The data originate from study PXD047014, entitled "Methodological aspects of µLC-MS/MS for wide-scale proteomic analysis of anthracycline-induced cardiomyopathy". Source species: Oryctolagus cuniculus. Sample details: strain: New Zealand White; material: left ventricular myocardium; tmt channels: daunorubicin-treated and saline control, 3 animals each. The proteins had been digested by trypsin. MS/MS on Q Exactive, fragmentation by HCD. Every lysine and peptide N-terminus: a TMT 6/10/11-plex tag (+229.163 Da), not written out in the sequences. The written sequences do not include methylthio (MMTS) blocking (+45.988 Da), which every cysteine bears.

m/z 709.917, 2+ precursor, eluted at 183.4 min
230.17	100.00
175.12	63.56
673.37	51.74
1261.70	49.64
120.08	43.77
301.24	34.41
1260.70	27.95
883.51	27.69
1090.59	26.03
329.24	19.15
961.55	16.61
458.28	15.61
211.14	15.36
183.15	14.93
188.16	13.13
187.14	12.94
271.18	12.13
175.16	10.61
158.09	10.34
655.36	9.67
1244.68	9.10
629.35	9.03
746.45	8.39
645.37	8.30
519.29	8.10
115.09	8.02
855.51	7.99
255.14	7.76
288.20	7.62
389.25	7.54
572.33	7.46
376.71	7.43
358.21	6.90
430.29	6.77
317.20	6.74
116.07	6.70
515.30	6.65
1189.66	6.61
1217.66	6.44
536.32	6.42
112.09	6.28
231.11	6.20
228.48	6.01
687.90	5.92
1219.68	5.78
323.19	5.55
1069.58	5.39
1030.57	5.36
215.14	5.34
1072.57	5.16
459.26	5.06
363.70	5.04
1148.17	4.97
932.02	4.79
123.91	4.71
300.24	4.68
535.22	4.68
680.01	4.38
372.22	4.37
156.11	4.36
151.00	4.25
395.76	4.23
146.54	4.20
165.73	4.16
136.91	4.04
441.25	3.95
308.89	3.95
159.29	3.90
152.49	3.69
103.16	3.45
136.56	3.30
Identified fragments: 230.17 is tag ion, 175.12 is y1, 673.37 is b5, 120.08 is imm(F), 301.24 is a1, 883.51 is b7, 1090.59 is y10, 329.24 is b1, 961.55 is y9, 458.28 is b2, 211.14 is int(PL), 183.15 is int(PL-CO), 187.14 is int(TL-CO), 271.18 is y2-NH3, 158.09 is y1-NH3, 655.36 is b5-H2O, 746.45 is y6, 645.37 is a5, 519.29 is y4-NH3, 855.51 is a7, 288.20 is y2, 389.25 is y3, 572.33 is b4, 358.21 is int(PLF), 430.29 is a2, 515.30 is b3, 536.32 is y4, 112.09 is imm(R-NH3), 1030.57 is b8, 215.14 is int(TL), 1072.57 is y10-H2O, 459.26 is int(TPLF), 372.22 is y3-NH3
Candidate: VEGGTPLFTLR, 99%
Calculated mass: 1417.8132 Da
Bonds covered: 9 of 10
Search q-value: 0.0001
Measured neutral mass: 1417.819 Da